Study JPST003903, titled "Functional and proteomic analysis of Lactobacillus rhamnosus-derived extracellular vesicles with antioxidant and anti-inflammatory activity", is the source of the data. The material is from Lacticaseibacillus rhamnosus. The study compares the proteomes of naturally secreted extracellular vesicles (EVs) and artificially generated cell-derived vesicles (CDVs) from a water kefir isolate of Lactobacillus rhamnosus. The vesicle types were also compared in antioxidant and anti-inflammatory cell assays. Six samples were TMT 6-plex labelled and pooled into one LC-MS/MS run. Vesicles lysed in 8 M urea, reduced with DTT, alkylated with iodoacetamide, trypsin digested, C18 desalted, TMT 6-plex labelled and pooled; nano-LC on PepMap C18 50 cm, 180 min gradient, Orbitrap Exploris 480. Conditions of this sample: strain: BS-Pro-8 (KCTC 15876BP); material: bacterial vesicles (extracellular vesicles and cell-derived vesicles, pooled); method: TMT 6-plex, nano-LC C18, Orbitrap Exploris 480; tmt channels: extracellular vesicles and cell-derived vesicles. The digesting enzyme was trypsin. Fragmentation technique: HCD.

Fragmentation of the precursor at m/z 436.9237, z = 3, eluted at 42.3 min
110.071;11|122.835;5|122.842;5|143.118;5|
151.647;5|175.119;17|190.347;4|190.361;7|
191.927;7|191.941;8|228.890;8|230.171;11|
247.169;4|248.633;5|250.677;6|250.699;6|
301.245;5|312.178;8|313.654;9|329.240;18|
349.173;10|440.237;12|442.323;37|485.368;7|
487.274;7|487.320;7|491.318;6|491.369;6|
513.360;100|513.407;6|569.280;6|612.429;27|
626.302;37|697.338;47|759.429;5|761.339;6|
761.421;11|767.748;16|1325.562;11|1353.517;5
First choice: [+229.1629]-VIAVAGEQHR
Assignment confidence: secure, 99%
Share of listed intensity explained: 69%; Bonds covered: 9 of 9; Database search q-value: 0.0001; Neutral mass: 1307.749 Da; Residues the ladder does not order: none
Peaks accounted for:
ion	m/z
b3	513.360
y6	697.338
y5	626.302
b2	442.323
b4	612.429
b1	329.240
y1	175.119
y3	440.237
whole tag	230.171
imm H	110.071
y6²⁺	349.173
y5²⁺	313.654
y2	312.178
a3	485.368
y4	569.280
a1	301.245